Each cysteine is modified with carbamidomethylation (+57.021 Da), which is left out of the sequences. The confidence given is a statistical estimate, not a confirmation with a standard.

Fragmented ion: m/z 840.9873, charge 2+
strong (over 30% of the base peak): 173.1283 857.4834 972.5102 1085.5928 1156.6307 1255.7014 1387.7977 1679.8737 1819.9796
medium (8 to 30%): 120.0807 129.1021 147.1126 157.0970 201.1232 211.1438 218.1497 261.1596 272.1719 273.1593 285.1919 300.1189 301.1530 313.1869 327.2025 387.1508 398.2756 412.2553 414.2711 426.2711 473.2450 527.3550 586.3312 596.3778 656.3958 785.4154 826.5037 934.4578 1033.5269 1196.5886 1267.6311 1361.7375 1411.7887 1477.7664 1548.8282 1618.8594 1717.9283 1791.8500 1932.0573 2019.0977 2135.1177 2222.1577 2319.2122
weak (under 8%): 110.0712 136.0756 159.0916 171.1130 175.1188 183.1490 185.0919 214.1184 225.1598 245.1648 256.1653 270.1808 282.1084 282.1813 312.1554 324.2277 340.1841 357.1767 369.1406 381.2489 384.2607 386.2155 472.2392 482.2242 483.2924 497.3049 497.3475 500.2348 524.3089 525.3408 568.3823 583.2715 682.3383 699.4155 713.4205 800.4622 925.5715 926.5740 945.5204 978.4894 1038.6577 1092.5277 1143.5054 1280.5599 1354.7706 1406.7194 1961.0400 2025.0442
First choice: IGVGVVALDGTILSNPR
Est. probability: 99%
Competing matches: n/a
Formula: C74H129N21O23 | Calculated monoisotopic mass: 1679.9570 Da | Cleavages seen: 15 of 16 | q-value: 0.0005
Explained peaks:
  171.11 b2
  175.12 y1
  214.12 internal GVG
  256.17 internal VGV
  270.18 b3
  272.17 y2
  313.19 internal GVGV
  327.20 b4
  357.18 internal ALDG
  386.22 y3
  398.28 a5
  426.27 b5
  473.25 y4
  497.35 a6
  525.34 b6
  568.38 a7
  586.33 y5
  596.38 b7
  699.42 y6
  800.46 y7
  857.48 y8
  972.51 y9
  1085.59 y10
  1156.63 y11
  1255.70 y12
  1354.77 y13
  1411.79 y14

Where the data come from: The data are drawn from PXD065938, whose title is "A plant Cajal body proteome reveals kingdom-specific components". Taxon: Nicotiana benthamiana. Experimental condition: material: leaf nuclear fractions and isolated Cajal bodies; extract: fluorescence-activated sorted nuclei and particles, crosslink reversed; method: label-free, Orbitrap Exploris 480, top20 HCD; pooled peak list. The protease used was trypsin. Multiply charged fragments may be listed at their singly charged m/z, since the data were charge-deconvoluted.